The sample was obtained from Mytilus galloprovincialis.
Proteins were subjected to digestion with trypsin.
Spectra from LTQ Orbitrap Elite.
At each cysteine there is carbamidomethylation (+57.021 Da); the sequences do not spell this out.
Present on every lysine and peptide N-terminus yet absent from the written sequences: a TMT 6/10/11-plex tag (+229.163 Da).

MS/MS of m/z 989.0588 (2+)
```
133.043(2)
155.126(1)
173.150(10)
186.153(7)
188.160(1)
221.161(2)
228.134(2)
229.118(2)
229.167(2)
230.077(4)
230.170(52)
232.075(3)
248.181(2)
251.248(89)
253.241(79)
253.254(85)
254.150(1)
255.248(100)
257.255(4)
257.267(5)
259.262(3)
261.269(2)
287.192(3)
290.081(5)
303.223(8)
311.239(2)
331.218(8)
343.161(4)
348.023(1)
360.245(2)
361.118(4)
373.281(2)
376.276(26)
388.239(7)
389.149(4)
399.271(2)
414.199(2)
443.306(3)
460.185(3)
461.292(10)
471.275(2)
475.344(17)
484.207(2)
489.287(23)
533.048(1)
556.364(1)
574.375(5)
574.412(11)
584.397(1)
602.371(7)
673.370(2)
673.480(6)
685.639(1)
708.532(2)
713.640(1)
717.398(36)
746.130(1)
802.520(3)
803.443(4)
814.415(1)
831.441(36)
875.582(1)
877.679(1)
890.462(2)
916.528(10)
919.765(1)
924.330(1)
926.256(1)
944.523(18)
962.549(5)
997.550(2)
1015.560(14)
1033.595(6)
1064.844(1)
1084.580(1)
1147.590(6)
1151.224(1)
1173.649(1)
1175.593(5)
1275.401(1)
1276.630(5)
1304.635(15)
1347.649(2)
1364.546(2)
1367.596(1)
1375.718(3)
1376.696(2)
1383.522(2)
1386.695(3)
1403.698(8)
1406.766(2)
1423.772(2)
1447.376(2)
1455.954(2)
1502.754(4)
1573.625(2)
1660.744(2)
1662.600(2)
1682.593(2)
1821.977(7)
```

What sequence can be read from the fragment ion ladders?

Precursor m/z = 989.0588, charge = 2+, neutral mass = 1976.103 Da.

y ions in order from the C-terminus, measured from water plus a proton (19.018):
y1 376.276: +357.258 = K(+229.16)
y2 475.344: +99.068 = V
y3 574.412: +99.068 = V
y4 673.480: +99.068 = V
y5 802.520: +129.040 = E
y6 962.549: +160.029 = C(+57.02)
y7 1033.595: +71.046 = A
Delta (MH+ - last y): 943.52 = a gap (residues unknown)

b ladder from the N-terminus, baseline proton = 1.007:
b1 331.218: +330.211 = T with the terminal +229.16
b2 388.239: +57.021 = G
b3 489.287: +101.048 = T
b4 602.371: +113.084 = L/I
b5 717.398: +115.027 = D
b6 831.441: +114.043 = N
b7 944.523: +113.082 = L/I
b8 1015.560: +71.037 = A
b9 1175.593: +160.033 = C(+57.02)
b10 1304.635: +129.042 = E
b11 1403.698: +99.063 = V
The whole peptide (MH+ - H2O) lies 555.40 above the last b ion, matching a gap (residues unknown)

The sequence assigned to this spectrum is TGTIDNLACEVVVK, and its computed mass is 1976.102 Da. Telling L from I takes more than these masses.

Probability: 99%
Ion assignments: cleaved tag at 230.170, b6 at 831.441, b5 at 717.398, y1 at 376.276, b3 at 489.287, b7 at 944.523, y2 at 475.344, b10 at 1304.635, b8 at 1015.560, y3 at 574.412, a3 at 461.292, a7 at 916.528, b11 at 1403.698, a1 at 303.223, b1 at 331.218, b4 at 602.371, b2 at 388.239, y7 at 1033.595, y4 at 673.480, a9 at 1147.590, y6 at 962.549, a4 at 574.375, b9 at 1175.593, int ACE at 361.118, a6 at 803.443, int CEV at 389.149, int IDN at 343.161, int ACEV at 460.185, y5 at 802.520, imm(C(cam)) at 133.043, a2 at 360.245, b8-H2O at 997.550, int DNLA at 414.199, b3-H2O at 471.275, b6-NH3 at 814.415